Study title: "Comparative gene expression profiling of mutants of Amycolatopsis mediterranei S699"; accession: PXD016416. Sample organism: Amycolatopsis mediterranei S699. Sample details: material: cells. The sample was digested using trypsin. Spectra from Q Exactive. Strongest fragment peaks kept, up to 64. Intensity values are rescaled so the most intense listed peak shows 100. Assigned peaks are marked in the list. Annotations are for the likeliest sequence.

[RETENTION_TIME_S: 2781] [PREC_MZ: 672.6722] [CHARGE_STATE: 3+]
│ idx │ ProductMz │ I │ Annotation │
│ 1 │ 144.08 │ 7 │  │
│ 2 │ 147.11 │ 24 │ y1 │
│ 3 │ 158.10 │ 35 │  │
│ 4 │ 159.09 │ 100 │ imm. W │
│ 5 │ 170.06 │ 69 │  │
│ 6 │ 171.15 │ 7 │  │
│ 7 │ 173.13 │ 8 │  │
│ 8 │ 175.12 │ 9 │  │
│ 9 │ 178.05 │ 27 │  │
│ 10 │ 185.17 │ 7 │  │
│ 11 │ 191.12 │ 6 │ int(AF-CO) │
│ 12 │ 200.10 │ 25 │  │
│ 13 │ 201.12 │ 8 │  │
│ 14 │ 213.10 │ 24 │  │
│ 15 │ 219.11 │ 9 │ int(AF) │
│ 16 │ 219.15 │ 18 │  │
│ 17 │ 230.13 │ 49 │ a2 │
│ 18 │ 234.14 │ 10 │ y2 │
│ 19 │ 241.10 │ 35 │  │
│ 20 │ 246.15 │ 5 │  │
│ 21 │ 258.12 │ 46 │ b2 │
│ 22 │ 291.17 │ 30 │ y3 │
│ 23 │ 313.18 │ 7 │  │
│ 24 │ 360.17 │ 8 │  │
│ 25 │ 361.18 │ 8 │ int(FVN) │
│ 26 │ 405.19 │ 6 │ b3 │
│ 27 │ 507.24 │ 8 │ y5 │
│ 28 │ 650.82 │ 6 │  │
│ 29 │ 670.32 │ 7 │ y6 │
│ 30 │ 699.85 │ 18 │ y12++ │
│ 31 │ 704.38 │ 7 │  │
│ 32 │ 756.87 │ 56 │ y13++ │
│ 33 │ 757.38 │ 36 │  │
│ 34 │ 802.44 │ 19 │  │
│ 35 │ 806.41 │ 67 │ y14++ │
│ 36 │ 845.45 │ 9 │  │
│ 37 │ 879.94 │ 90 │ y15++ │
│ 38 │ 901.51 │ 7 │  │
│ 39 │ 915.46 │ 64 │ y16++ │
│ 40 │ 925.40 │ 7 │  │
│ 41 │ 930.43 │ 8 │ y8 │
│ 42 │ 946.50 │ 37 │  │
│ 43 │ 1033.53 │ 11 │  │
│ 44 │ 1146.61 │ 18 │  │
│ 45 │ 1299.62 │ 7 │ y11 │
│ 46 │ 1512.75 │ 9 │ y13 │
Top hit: WAFVNVNVRPYYSEGSK (0.99)
Molecular formula: C94H134N24O26
Matched intensity: 58%
Bonds covered: 12 of 16
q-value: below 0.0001
Neutral mass: 2014.995 Da